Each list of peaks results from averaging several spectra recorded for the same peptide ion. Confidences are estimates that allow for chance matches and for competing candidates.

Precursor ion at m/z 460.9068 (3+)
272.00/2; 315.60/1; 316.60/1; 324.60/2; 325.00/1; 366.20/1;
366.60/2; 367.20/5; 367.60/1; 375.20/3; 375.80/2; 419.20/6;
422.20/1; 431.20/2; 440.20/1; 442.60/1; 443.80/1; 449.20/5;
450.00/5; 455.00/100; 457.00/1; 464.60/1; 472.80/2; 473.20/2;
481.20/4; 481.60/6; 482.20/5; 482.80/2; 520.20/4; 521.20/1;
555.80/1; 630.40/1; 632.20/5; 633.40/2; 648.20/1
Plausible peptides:
#1 HFTFVTQTFPR	98%
Mods: none; Molecular formula: C66H93N17O16; Calculated monoisotopic mass: 1379.6986 Da; Cleavages seen: 5 of 10; Order not shown by the fragments: H1-V5, P10-R11
Fragment assignments: y2 (272.00), b6++ (367.20), y6++ (375.20), y3 (419.20), precursor-H2O+++ (455.00), b8-H2O++ (472.80), b8++ (481.60), y4 (520.20), y4 isotope (521.20), b5 (632.20)

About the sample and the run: The sample under study is from Danio rerio. The experiment used CID for fragmentation. Low-resolution MS/MS; allow 0.5 m/z on fragment masses.